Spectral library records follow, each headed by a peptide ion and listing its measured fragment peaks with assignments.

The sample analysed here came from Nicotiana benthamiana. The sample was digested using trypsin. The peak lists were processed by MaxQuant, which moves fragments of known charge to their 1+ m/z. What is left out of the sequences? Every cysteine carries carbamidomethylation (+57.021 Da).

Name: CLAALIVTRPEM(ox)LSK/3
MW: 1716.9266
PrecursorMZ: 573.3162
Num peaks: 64
102.0548 2 Imm-E
110.0711 2
120.0805 3
127.0863 2
129.1022 4 y1-H2O
130.0860 2 y1-NH3
133.0427 5 a1
136.0755 55
147.1126 3 y1
155.0813 2
155.1176 2
159.0914 6
175.1188 7
183.1127 3
183.1490 4
185.1284 2
211.1438 3
215.1387 1
229.1002 3
234.1445 2 y2
235.1439 52
246.1268 26 a2
256.1652 5
263.1390 16
274.1210 10 b2
279.0974 5
303.1162 1
304.1610 10
345.1586 5 b3
369.2489 2
378.1655 6
379.1689 9
433.2033 9
508.7737 2
517.7787 8
564.2524 3
580.2723 9
581.2742 24
766.3500 7
767.3519 20
768.3558 29
790.4284 2
823.4675 2
865.3618 3
881.3776 10
882.3804 44
883.3831 100
937.5011 5
977.5057 3 y8
1028.4370 1
1034.5544 2
1046.4460 51
1076.5728 7 y9
1125.6610 2 y10-CH4SO
1189.6576 7 y10
1238.7455 4 y11-CH4SO
1302.7429 8 y11
1309.7809 5 y12-CH4SO
1373.7786 13 y12
1380.8204 13 y13-CH4SO
1444.8173 35 y13
1557.8966 3 y14
1700.9180 5
1867.9556 3
Posterior probability: 0.99